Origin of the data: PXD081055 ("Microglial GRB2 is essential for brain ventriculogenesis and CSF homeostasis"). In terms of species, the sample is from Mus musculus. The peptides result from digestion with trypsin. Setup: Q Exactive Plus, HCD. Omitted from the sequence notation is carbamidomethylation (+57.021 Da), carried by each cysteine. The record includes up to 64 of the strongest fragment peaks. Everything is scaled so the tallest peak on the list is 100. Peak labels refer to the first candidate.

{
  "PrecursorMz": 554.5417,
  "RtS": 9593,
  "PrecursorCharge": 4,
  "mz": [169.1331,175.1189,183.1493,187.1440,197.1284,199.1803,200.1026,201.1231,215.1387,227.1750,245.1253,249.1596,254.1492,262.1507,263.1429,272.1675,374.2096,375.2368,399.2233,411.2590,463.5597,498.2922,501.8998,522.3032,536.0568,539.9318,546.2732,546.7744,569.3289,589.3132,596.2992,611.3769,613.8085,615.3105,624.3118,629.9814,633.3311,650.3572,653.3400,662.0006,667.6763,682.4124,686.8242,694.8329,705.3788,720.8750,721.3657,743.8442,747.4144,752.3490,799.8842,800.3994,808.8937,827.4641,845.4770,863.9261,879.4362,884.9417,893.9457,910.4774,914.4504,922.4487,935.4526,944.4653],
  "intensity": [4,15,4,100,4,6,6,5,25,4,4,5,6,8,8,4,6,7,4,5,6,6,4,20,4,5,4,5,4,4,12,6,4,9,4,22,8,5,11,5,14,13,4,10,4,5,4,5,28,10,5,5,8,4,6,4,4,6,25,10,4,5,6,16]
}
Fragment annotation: 175.1189 (y1), 187.1440 (a2), 197.1284 (b2-H2O), 199.1803 (int. LL-CO), 200.1026 (int. QA), 201.1231 (int. IS), 215.1387 (b2), 227.1750 (int. LL), 245.1253 (y2-NH3), 262.1507 (y2), 374.2096 (y6^2+), 375.2368 (y3), 411.2590 (b4-H2O), 522.3032 (y4), 546.7744 (y9-NH3^2+), 633.3311 (y5-NH3), 650.3572 (y5), 747.4144 (y6), 752.3490 (y12^2+), 799.8842 (y13-H2O^2+), 808.8937 (y13^2+), 884.9417 (y15-H2O^2+), 893.9457 (y15^2+), 910.4774 (y7), 944.4653 (y16^2+)
Proposed sequence: TLLTGLLDLQAQYPQFISR plus a calcium ion in place of two protons (+37.947 Da), site not determined (probable)
Source protein: 4-aminobutyrate aminotransferase, mitochondrial (Abat, P61922); Species: Mus musculus; Neutral mass: 2214.138 Da